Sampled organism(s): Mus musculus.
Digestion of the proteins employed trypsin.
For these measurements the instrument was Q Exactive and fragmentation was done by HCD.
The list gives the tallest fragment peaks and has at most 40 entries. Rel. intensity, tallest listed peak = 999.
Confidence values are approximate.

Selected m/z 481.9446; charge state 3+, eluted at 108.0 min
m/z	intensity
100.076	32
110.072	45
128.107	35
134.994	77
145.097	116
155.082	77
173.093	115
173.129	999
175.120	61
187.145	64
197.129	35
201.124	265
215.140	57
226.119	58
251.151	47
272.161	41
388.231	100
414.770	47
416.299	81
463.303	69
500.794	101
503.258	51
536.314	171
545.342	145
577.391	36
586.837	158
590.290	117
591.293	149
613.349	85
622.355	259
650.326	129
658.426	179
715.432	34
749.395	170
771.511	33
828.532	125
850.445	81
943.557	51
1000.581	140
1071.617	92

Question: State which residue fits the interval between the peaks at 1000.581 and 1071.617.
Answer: Subtraction gives 71.036, which matches the residue mass of alanine (A) (71.037).

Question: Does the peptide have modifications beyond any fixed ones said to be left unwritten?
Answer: No, nothing to report.

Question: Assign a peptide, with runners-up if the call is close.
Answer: SLATAGDGLIELRK
Assignment confidence: very high
Competing matches: none found

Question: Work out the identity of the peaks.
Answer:
y3 416.299
y4 545.342
y5 658.426
y6 771.511
y7 828.532
y7++ 414.770
y8 943.557
y9 1000.581
y9++ 500.794
y10 1071.617
y10++ 536.314
y11++ 586.837
y12++ 622.355
b2 201.124
b3 272.161
y12-H2O++ 613.349
a2 173.129
int AT-CO 145.097
int AT-H2O 155.082
int AT 173.093